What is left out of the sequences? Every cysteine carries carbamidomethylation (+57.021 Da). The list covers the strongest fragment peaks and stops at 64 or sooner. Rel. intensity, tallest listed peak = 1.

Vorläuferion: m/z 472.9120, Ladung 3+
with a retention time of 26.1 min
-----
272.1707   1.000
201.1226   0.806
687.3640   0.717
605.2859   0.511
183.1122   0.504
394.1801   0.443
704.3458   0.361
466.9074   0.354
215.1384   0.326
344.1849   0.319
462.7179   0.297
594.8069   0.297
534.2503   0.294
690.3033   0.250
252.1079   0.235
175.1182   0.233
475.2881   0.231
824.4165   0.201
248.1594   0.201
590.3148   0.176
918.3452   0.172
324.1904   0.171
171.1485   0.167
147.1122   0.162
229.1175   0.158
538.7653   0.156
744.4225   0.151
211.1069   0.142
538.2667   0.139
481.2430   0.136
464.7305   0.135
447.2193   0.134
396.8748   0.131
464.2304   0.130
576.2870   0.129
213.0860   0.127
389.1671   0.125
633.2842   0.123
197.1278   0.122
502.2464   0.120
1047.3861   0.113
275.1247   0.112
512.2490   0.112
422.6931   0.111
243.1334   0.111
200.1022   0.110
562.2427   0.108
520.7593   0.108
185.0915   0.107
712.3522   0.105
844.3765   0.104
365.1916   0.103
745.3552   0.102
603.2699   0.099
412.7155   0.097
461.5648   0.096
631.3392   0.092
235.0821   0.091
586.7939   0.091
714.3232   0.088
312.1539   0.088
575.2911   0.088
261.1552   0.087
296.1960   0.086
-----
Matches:
1. EVINHHPDVQTK (99%)
Modified residues: none | Formula: C61H97N19O20 | Error: -1.1 ppm | Matched intensity: 43% | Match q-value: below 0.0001 | From protein: Terminal uridylyltransferase 7 (TUT7, Q5VYS8) | Species: Homo sapiens
Marked peaks: {"y1+ +K": 147.1122, "y2+ +T": 248.1594, "y4+ +VQ": 475.2881, "y5+ +D": 590.3148, "y6+ +P": 687.3640, "y6++": 344.1849, "y7+ +H": 824.4165, "y7++": 412.7155, "y8++ +H": 481.2430, "y9++ +N": 538.2667, "y10++ +I": 594.8069, "y10+++": 396.8748, "b2+ +EV": 229.1175, "b2-H2O+": 211.1069, "b3-H2O+": 324.1904, "b5-H2O+": 575.2911, "b6-H2O+": 712.3522, "b8-H2O++": 462.7179, "b9-H2O++": 512.2490, "a2+": 201.1226, "parent-H2O+++": 466.9074, "internal-PDV": 312.1539, "internal-INH": 365.1916, "internal-NHH": 389.1671, "internal-INHH": 502.2464, "y9++ isotope": 538.7653}

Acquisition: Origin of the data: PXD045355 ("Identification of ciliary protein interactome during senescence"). Sample origin: Homo sapiens. The study asks how the ciliary protein FBF1 moves from the ciliary base to the nucleus during senescence in stressed renal epithelial cells. BirA-based proximity labelling with FBF1 as bait (compared with BirA alone) was done in unirradiated cells and 10 days after ionizing radiation. APEX2 proximity labelling with CENEXIN1 (ODF2) as bait (compared with APEX2 alone) identified further interactors. Experimental condition: strain: RPTEC/TERT1; material: renal proximal tubular epithelial cells; genotype: APEX2 only; extract: streptavidin enrichment of biotinylated proteins. Peptides were produced with trypsin as the protease. Mass spectrometer: Q Exactive.